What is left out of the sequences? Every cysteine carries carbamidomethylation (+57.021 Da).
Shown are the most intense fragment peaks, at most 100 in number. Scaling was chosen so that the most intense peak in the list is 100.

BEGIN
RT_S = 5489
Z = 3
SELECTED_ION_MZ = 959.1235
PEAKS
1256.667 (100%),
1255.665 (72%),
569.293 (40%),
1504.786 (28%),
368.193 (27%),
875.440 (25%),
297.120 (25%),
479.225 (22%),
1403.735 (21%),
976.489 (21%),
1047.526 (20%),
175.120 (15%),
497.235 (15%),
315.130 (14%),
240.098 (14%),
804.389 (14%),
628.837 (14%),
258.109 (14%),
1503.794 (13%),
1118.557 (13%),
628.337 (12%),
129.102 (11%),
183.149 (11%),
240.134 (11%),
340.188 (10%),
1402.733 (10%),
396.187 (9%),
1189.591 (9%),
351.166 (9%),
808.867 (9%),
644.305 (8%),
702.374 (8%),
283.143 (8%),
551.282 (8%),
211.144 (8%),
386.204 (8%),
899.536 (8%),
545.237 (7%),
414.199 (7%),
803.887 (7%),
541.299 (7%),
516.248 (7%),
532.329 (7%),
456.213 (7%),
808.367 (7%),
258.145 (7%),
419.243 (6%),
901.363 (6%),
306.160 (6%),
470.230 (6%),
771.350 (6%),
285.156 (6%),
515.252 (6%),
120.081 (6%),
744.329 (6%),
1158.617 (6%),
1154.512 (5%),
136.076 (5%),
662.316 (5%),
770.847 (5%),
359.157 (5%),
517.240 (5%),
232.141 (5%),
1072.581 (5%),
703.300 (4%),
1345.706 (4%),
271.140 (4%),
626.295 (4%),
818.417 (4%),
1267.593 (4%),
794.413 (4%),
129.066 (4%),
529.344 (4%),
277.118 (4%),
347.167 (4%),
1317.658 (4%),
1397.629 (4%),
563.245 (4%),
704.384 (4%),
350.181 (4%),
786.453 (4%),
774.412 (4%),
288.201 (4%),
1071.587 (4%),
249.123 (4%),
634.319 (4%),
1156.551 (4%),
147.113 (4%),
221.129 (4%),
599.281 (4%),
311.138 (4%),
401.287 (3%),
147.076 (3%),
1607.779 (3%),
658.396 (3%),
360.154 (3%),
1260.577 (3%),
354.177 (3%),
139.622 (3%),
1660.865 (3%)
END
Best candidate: VGDSPIPGAGAYADDTAGAAAATGNGDILMR
Reliability: confident, 99%
Molecular formula: C120H191N35O45S | Calculated mass: 2874.3454 Da | Precursor error: +1.1 ppm | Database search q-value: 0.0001 | Protein: N(4)-(beta-N-acetylglucosaminyl)-L-asparaginase (AGA, P20933) | Taxon: Homo sapiens | Observed mass: 2874.349 Da | Order taken from the database: V1-S4, P7-A9, G10-A13, D14-A17, G18-A19, G26-D27
Explained peaks: 569.293 is b6 | 875.440 is y8 | 976.489 is y9 | 1047.526 is y10 | 175.120 is y1 | 1118.557 is y11 | 129.102 is a2 | 1189.591 is y12 | 551.282 is b6-H2O | 541.299 is a6 | 532.329 is y4 | 456.213 is b5 | 419.243 is y3 | 306.160 is y2 | 285.156 is int(AAAA) | 136.076 is Y immonium | 359.157 is b4 | 517.240 is int(PGAGAY) | 271.140 is int(AGAA) | 818.417 is y7 | 794.413 is b9 | 1317.658 is y14 | 704.384 is y6 | 1156.551 is b13 | 354.177 is int(PGAGA)
Looks chimeric with: EQGVTFPSGDIQEQLIR (2+), giving 258.109 is b2 | 288.201 is y2 | 315.130 is b3 | 401.287 is y3 | 414.199 is b4 | 529.344 is y4 | 662.316 is b6 | 786.453 is y6 | 899.536 is y7 | 1071.587 is y9 | 1158.617 is y10 | 1255.665 is y11 | 1402.733 is y12

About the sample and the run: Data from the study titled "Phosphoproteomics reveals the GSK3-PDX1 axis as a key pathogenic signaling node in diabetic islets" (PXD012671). The study covers Homo sapiens and Mus musculus. Recorded for this sample: material: pancreatic islets. Protease for the digest: trypsin. Precursors were fragmented using HCD; instrument: Q Exactive.